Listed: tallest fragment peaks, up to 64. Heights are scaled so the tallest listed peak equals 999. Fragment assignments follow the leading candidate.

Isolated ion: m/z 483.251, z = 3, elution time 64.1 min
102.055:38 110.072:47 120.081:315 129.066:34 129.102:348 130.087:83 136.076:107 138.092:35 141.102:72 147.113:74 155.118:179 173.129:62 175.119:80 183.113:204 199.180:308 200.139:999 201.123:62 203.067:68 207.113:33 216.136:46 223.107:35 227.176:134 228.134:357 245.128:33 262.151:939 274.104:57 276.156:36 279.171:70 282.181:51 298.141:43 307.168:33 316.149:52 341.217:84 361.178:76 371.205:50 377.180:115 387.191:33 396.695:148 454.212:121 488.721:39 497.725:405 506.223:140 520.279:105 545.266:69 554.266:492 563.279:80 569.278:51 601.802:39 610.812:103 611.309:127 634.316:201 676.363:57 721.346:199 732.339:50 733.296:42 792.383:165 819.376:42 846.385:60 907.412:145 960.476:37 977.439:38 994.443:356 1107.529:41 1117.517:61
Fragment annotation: 175.12 y1 +R, 262.15 y2 +S, 377.18 y3 +N[Deamidated], 506.22 y4 +E, 634.32 y5 +K, 721.35 y6 +S, 361.18 y6++, 792.38 y7 +A, 396.70 y7++, 907.41 y8 +D, 454.21 y8++, 994.44 y9 +S, 497.73 y9++, 1107.53 y10 +L, 554.27 y10++, 610.81 y11++ +I, 228.13 b2 +NL, 341.22 b3 +I, 245.13 y2-NH3, 488.72 y9-H2O++, 545.27 y10-H2O++, 601.80 y11-H2O++, 200.14 a2, 173.13 int LS-CO, 183.11 int LS-H2O, 199.18 int LI-CO, 201.12 int LS, 203.07 int SD, 216.14 int SK, 227.18 int LI, 274.10 int SDA, 298.14 int LSD-H2O, 316.15 int LSD, 387.19 int LSDA, 102.06 E immonium, 611.31 y11++ isotope
Putative peptide: NLILSDASKEN[Deamidated]SR (almost certain, 99%)
Theoretical neutral mass: 1446.7314 Da
Bonds covered: 11 of 12
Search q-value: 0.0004
Protein: Mitochondrial escape protein 2 (YME2, P32843)
Residues: 577-589
Taxon: Saccharomyces cerevisiae
Residues the ladder does not order: N1-L2

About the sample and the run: The sample material stems from Saccharomyces cerevisiae. Sample details: material: mitochondria. The peptides come from proteins digested with trypsin. Acquisition was done on Orbitrap Exploris 480.